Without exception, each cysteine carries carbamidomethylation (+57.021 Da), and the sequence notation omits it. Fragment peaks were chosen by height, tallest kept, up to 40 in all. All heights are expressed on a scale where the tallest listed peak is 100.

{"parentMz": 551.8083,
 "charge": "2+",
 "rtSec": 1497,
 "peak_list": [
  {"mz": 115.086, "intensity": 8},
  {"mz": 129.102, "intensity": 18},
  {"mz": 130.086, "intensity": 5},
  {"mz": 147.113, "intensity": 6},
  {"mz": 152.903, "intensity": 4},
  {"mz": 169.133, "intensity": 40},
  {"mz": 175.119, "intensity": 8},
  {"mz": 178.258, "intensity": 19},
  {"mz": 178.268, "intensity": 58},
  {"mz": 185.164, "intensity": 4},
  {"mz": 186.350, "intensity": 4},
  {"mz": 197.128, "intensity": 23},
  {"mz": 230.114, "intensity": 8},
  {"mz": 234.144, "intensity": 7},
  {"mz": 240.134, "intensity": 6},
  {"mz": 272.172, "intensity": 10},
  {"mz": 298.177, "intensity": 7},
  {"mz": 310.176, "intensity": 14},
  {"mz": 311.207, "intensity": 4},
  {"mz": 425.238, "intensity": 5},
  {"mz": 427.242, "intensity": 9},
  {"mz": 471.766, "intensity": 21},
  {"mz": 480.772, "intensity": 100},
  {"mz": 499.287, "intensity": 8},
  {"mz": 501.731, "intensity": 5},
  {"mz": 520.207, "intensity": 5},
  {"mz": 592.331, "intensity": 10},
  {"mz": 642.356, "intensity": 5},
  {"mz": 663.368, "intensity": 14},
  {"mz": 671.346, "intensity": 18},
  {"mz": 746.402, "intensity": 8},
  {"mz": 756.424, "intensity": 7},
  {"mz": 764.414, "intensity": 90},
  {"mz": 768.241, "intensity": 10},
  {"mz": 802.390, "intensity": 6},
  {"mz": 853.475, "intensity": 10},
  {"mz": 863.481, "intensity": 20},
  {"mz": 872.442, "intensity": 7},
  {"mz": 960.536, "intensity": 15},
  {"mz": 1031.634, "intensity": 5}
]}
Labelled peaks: {"y1": 147.113, "y2": 234.144, "y6": 592.331, "y7": 663.368, "y8": 764.414, "y9": 863.481, "y10": 960.536, "y10++": 480.772, "b3": 240.134, "y1-H2O": 129.102, "y1-NH3": 130.086, "y8-H2O": 746.402, "y10-H2O++": 471.766, "a2": 115.086, "int(PV-CO)": 169.133, "int(PV)": 197.128, "int(PVT)": 298.177}
Proposed peptide: AAPVTATSAVSK (99%)
Theoretical neutral mass: 1101.6030 Da
Backbone bonds with an ion: 7 of 11
Measured neutral mass: 1101.602 Da
Stretches of unproven order: T7-V10

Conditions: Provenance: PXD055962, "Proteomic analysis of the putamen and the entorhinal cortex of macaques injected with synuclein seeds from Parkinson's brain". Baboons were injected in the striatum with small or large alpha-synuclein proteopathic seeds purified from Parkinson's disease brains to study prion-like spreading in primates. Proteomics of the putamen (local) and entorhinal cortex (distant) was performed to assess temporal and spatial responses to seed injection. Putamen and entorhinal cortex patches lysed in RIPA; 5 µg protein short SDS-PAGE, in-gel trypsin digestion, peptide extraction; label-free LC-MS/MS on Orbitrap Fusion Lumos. Recorded for this sample: organism: Papio (baboon). Digest: trypsin. Spectra were recorded on Orbitrap Fusion Lumos using HCD fragmentation.